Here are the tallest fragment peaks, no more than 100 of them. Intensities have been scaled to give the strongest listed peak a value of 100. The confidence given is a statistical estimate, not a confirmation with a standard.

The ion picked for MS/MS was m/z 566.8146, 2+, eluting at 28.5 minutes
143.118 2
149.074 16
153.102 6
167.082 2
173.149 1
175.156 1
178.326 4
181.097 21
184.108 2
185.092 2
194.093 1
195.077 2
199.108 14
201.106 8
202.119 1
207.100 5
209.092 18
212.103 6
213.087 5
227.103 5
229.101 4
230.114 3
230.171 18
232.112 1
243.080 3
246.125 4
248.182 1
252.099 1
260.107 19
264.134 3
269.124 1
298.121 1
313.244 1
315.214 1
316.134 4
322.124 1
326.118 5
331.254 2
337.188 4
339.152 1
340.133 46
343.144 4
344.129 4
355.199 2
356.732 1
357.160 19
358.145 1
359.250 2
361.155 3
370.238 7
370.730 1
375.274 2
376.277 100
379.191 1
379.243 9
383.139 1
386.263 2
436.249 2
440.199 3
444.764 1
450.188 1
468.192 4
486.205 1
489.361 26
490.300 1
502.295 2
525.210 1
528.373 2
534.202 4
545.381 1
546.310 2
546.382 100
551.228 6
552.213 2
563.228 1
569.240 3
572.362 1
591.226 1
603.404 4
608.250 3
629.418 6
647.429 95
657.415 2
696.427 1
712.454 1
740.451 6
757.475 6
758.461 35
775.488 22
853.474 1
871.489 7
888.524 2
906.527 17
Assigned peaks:
| m/z | ion |
|---|---|
| 199.108 | a2 |
| 201.106 | internal-PM-CO |
| 202.119 | internal-QT-CO |
| 209.092 | b2-H2O |
| 212.103 | internal-QT-H2O |
| 227.103 | b2 |
| 229.101 | internal-PM |
| 230.114 | internal-QT |
| 230.171 | whole tag |
| 232.112 | internal-MQ-CO |
| 260.107 | internal-MQ |
| 315.214 | y4-H2O++ |
| 340.133 | b3-H2O |
| 343.144 | internal-MQT-H2O |
| 357.160 | internal-PMQ |
| 358.145 | b3 |
| 359.250 | y1-NH3 |
| 361.155 | internal-MQT |
| 376.277 | y1 |
| 379.243 | y5-H2O++ |
| 444.764 | y6-H2O++ |
| 468.192 | b4-H2O |
| 486.205 | b4 |
| 489.361 | y2 |
| 502.295 | y7++ |
| 528.373 | y3-H2O |
| 546.382 | y3 |
| 569.240 | b5-H2O |
| 629.418 | y4-H2O |
| 647.429 | y4 |
| 757.475 | y5-H2O |
| 758.461 | y5-NH3 |
| 775.488 | y5 |
| 888.524 | y6-H2O |
| 906.527 | y6 |
Best hit: EPMQTGIK[TMT6plex]
Conf.: 99%
Formula: C46[13C]4H86N11[15N]O15S; Mass error: -1.3 ppm; Intensity explained: 77%; Bonds covered: 7 of 7; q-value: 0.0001; Protein: ATP synthase F(1) complex subunit alpha, mitochondrial (ATP5F1A, P25705); Species: Homo sapiens; Observed mass: 1131.615 Da; Residues whose order the peaks leave open: none

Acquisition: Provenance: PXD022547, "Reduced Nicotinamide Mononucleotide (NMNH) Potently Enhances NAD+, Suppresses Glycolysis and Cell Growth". The sample under study is from Homo sapiens. Conditions of this sample: material: cultured cells. Protease used: trypsin. How were the spectra acquired? On Orbitrap Fusion Lumos, using HCD.